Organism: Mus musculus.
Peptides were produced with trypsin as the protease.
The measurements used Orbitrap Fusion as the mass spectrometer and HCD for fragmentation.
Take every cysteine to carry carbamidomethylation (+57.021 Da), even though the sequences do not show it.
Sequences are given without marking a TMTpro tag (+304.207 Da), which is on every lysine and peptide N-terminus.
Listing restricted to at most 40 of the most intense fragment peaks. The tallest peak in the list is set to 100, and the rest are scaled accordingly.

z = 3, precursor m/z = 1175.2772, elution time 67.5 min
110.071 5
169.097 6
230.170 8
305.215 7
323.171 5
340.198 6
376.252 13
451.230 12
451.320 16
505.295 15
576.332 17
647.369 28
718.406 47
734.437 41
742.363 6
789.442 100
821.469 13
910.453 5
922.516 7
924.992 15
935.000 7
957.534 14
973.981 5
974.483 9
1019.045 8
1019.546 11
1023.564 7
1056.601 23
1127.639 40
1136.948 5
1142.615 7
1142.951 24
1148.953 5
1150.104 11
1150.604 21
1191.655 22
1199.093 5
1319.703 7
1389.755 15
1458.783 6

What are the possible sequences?
AEAAAAPAVAPGPAQPGHVS(ph)PTPATTSPGEK
Confidence in the match: confident
Could also be: n/a

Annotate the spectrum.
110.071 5 imm H
169.097 6 AP internal
230.170 8 ?
305.215 7 whole tag
323.171 5 APGP internal
340.198 6 ?
376.252 13 b1
451.230 12 PGPAQ internal
451.320 16 y1
505.295 15 b2
576.332 17 b3
647.369 28 b4
718.406 47 b5
734.437 41 y4
742.363 6 ?
789.442 100 b6
821.469 13 y5
910.453 5 ?
922.516 7 y6
924.992 15 y16-H3PO4 2+
935.000 7 b18 2+
957.534 14 b8
973.981 5 y16 2+
974.483 9 y16 2+ isotope
1019.045 8 b20-H3PO4 2+
1019.546 11 b20-H3PO4 2+ isotope
1023.564 7 y7
1056.601 23 b9
1127.639 40 b10
1136.948 5 ?
1142.615 7 precursor-H3PO4 3+
1142.951 24 precursor-H3PO4 3+ isotope
1148.953 5 ?
1150.104 11 y21-H3PO4 2+
1150.604 21 y21-H3PO4 2+ isotope
1191.655 22 y9
1199.093 5 y21 2+
1319.703 7 ?
1389.755 15 y11
1458.783 6 y12-H3PO4

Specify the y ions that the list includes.
y1, y4, y5, y6, y7, y9, y11, y16 and y21.

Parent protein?
Numb-like protein (Numbl, O08919), residues 244 to 274.

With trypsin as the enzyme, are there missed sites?
Missed cleavages: none.